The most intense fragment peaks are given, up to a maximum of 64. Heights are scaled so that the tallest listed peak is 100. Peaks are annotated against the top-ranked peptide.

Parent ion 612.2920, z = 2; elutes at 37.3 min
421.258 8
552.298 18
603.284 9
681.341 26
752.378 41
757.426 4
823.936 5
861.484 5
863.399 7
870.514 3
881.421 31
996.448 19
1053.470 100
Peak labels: 421.26 [y3], 552.30 [y4], 603.28 [parent-H2O++], 681.34 [y5], 752.38 [y6], 881.42 [y7], 996.45 [y8], 1053.47 [y9]
Rank 1: GLGDEAEMVFR 0.99
Theoretical neutral mass: 1222.5652 Da | Precursor error: +3.4 ppm | Matched intensity: 91% | Cleavages seen: 7 of 10 | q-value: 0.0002 | Observed mass: 1222.569 Da | Residues whose order the peaks leave open: G1-L2, V9-R11

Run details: The biological source of the sample is Arabidopsis thaliana. Sample details: strain: Col-0; time: 2.5 weeks growth; medium: soil, 16 hour photoperiod. Protease for the digest: trypsin. Acquisition instrument: Q Exactive.